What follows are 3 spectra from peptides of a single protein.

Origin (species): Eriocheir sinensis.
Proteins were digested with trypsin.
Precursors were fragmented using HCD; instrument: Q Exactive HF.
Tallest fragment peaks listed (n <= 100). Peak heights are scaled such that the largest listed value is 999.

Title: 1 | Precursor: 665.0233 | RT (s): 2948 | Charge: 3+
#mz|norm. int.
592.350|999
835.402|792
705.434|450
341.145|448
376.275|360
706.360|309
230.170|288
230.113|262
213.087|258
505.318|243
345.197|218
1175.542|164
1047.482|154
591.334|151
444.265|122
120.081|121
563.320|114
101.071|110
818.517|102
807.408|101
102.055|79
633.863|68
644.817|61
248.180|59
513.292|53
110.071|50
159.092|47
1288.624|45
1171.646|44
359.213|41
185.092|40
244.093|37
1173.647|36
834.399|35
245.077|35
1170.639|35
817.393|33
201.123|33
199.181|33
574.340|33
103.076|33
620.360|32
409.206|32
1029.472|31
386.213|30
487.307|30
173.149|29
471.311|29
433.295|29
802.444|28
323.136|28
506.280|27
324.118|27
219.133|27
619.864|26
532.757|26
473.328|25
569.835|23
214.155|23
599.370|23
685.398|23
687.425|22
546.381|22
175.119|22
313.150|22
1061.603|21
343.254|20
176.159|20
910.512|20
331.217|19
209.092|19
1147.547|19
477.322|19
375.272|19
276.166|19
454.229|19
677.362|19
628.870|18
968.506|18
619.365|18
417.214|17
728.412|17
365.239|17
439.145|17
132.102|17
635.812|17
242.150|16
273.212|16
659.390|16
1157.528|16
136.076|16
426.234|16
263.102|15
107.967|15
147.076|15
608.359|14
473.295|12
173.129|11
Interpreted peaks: 376.275 -> y1 +K(+229.16); 505.318 -> y2 +E; 592.350 -> y3 +S; 705.434 -> y4 +I; 818.517 -> y5 +L; 1061.603 -> y7 +DQ; 345.197 -> b1 +(+229.16)-N(+0.98); 444.265 -> b2 +V; 591.334 -> b3 +F; 706.360 -> b4 +D; 835.402 -> b5 +E; 1047.482 -> b7 +PD; 1175.542 -> b8 +Q; 1288.624 -> b9 +L; 487.307 -> y2-H2O; 574.340 -> y3-H2O; 687.425 -> y4-H2O; 817.393 -> b5-H2O; 1029.472 -> b7-H2O; 1157.528 -> b8-H2O; 807.408 -> a5; 1147.547 -> a8; 173.129 -> internal IS-CO; 185.092 -> internal PD-CO; 201.123 -> internal IS; 213.087 -> internal PD; 214.155 -> internal QL-CO; 242.150 -> internal QL; 244.093 -> internal DQ; 245.077 -> internal DE; 263.102 -> internal FD; 341.145 -> internal PDQ; 454.229 -> internal PDQL; 101.071 -> immonium Q; 102.055 -> immonium E; 120.081 -> immonium F; 230.170 -> tag ion
Proposed sequence: (+229.16)-N(+0.98)VFDEPDQLISEK(+229.16)
Confidence in the match: confident, 99%
Could also be: none

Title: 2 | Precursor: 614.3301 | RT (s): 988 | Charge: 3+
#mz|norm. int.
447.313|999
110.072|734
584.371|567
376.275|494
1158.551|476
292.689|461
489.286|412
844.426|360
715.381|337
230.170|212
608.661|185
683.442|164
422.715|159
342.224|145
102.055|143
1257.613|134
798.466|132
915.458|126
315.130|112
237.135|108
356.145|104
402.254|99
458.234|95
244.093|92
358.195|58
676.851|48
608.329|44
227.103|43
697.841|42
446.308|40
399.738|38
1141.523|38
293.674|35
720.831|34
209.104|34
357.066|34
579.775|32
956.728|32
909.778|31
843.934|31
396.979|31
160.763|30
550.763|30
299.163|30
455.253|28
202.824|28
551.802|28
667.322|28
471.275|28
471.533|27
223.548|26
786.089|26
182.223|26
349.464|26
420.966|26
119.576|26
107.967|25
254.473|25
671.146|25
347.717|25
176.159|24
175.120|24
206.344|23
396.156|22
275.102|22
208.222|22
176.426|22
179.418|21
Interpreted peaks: 376.275 -> y1 +K(+229.16); 447.313 -> y2 +A; 584.371 -> y3 +H; 292.689 -> y3 2+; 683.442 -> y4 +V; 342.224 -> y4 2+; 798.466 -> y5 +D; 399.738 -> y5 2+; 676.851 -> y10 2+; 402.254 -> b2 +(+229.16)-TA; 489.286 -> b3 +S; 715.381 -> b5 +PE; 844.426 -> b6 +Q(+0.98); 915.458 -> b7 +A; 1158.551 -> b9 +QD; 1257.613 -> b10 +V; 697.841 -> b11 2+ +H; 455.253 -> y6-NH3 2+; 471.275 -> b3-H2O; 1141.523 -> b9-NH3; 608.329 -> p-H2O 3+; 608.661 -> p-NH3 3+; 209.104 -> internal HA; 227.103 -> internal PE; 237.135 -> internal VH; 244.093 -> internal QD; 315.130 -> internal AQD; 356.145 -> internal PEQ(+0.98); 102.055 -> immonium E; 110.072 -> immonium H; 230.170 -> tag ion
Proposed sequence: (+229.16)-TASPEQ(+0.98)AQDVHAK(+229.16)
Confidence in the match: confident, 99%
Could also be: none

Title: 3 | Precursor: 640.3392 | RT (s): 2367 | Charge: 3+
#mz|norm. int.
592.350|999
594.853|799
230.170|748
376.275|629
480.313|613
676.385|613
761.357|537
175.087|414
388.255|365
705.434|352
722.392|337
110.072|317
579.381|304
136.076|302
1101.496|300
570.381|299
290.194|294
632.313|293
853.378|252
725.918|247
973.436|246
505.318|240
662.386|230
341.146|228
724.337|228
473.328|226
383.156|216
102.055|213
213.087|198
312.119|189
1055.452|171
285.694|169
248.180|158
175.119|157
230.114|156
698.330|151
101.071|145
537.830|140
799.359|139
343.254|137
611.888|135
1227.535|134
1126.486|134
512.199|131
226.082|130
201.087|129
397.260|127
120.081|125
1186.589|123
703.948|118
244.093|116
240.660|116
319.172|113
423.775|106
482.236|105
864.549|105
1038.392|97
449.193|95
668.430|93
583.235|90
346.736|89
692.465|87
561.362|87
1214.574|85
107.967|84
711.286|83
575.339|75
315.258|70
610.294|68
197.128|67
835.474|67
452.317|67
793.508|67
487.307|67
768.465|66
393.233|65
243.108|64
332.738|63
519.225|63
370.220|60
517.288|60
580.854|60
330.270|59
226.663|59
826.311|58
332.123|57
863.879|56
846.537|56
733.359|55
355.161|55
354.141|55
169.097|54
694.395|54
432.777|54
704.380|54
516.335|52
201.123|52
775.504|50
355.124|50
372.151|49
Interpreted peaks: 376.275 -> y1 +K(+229.16); 505.318 -> y2 +E; 592.350 -> y3 +S; 705.434 -> y4 +I; 370.220 -> b3 +RNV; 517.288 -> b4 +F; 632.313 -> b5 +D; 761.357 -> b6 +E; 973.436 -> b8 +PD; 1101.496 -> b9 +Q; 1214.574 -> b10 +L; 487.307 -> y2-H2O; 733.359 -> a6; 1186.589 -> a10; 341.146 -> internal PDQ; 101.071 -> immonium Q; 102.055 -> immonium E; 120.081 -> immonium F; 230.170 -> tag ion
Proposed sequence: RNVFDEPDQLISEK(+229.16)
Confidence in the match: confident, 99%
Could also be: none

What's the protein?
Triosephosphate isomerase (E2IQA7).

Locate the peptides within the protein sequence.
RNVFDEPDQLISEK (99-112), NVFDEPDQLISEK (100-112), TASPEQAQDVHAK (175-187).

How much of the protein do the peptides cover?
27 of 248 amino acid residues (11%).